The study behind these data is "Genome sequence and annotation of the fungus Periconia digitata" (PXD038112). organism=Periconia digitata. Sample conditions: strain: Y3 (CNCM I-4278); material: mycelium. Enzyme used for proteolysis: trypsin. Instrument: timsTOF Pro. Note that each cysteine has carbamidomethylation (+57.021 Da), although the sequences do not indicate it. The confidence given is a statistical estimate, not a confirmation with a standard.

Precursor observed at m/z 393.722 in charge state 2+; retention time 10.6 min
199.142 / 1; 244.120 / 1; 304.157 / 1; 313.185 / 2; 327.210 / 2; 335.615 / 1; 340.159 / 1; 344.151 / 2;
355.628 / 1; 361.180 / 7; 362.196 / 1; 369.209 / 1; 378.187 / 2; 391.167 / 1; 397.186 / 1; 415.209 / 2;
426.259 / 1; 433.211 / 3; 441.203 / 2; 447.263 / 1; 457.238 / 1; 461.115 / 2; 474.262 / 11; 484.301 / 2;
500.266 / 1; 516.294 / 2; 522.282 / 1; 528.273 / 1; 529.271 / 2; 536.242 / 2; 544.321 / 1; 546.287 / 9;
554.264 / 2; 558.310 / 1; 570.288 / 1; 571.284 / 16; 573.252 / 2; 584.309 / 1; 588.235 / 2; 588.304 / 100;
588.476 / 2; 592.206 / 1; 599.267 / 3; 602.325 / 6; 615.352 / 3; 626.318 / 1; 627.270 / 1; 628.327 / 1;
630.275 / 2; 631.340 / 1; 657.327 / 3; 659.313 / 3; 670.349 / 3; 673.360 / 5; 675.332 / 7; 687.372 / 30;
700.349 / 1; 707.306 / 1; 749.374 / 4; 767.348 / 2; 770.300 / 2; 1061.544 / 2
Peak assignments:
304.157: y2
361.180: y3
474.262: y4
588.304: y5
687.372: y6
199.142: b2
313.185: b3
344.151: y3-17
457.238: y4-17
570.288: y5-18
670.349: y6-17
Proposed sequence: VVNLGER
P(correct): 0.99
Elemental formula: C33H59N11O11 | Calculated monoisotopic mass: 785.4396 Da | Cleavages seen: 5 of 6 | Protein match: 26S proteasome regulatory subunit 7 homolog (PDIGIT_LOCUS4558, A0A9W4U9Z1) | Protein positions: 128-134 | Taxon: Periconia digitata | Measured neutral mass: 785.429 Da